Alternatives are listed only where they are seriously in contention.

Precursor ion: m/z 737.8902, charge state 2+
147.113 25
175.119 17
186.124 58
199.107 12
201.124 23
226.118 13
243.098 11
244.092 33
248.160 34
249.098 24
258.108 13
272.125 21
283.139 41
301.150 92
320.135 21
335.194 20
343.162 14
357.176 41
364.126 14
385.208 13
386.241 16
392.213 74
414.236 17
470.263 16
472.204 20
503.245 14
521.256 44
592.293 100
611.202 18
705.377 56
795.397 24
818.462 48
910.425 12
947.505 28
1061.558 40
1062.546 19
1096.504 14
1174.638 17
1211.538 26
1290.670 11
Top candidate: GKDINELIAEGSTK
Confidence in the match: near certain, 99%
Chemical formula: C62H107N17O24
Matched intensity: 71%
Bond coverage: 12 of 13
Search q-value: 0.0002
Neutral mass: 1473.766 Da
Order not fixed by the main ion series: G1-K2
Peak labels:
y6: 592.293
b3: 301.150
y4: 392.213
b2: 186.124
y7: 705.377
y8: 818.462
y5: 521.256
int INE: 357.176
b3-H2O: 283.139
y2: 248.160
int NE: 244.092
y9: 947.505
y1: 147.113
y3: 335.194
int DINE: 472.204
b4: 414.236
y11: 1174.638
a4: 386.241
int INEL: 470.263
y5-H2O: 503.245
int DIN: 343.162
int AEG: 258.108

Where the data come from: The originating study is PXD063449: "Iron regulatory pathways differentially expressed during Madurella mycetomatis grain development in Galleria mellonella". Species sampled: Madurella mycetomatis. Recorded for this sample: strain: MM55; material: mycelia; treatment: iron limitation; time: 7 days; medium: iron-deplete yeast nitrogen base with glucose and glutamine, pH 6.5; extract: SDS lysate, FASP tryptic digest. Proteolytic enzyme: trypsin. Peptides were fragmented with HCD and the spectra were recorded on Q Exactive.